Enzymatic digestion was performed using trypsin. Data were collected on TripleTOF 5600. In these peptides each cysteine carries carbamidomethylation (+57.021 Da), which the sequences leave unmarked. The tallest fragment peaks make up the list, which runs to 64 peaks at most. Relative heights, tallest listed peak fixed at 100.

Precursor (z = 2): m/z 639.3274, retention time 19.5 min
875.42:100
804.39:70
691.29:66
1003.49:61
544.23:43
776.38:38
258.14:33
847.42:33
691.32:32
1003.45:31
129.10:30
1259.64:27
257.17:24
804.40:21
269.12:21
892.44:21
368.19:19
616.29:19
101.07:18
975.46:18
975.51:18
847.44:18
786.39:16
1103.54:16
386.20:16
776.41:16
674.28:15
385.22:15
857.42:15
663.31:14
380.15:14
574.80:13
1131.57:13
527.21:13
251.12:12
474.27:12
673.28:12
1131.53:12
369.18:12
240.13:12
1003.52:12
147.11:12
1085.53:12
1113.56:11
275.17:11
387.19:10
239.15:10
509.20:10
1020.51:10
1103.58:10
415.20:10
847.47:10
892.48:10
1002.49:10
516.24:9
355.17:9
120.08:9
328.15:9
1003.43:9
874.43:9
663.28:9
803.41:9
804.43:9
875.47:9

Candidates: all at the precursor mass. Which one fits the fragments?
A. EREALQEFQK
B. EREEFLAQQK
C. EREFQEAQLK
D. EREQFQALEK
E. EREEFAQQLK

Pick B, EREEFLAQQK. Matching b and y ions: 6 for A, 11 for B, 4 for C, 5 for D and 6 for E.

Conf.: high
Identified fragments: b7 (875.42), b6 (804.39), b5 (691.29), b8 (1003.49), b4 (544.23), y2-17 (258.14), y1-18 (129.10), b2-17 (269.12), b6-18 (786.39), a9 (1103.54), y3-17 (386.20), b5-17 (674.28), y3-18 (385.22), b7-18 (857.42), a5 (663.31), y9^2 (574.80), y9-17 (1131.57), b4-17 (527.21), y4 (474.27), b5-18 (673.28), b9 (1131.53), y1 (147.11), y2 (275.17), a3 (387.19), b3 (415.20), a4 (516.24), immonium F (120.08)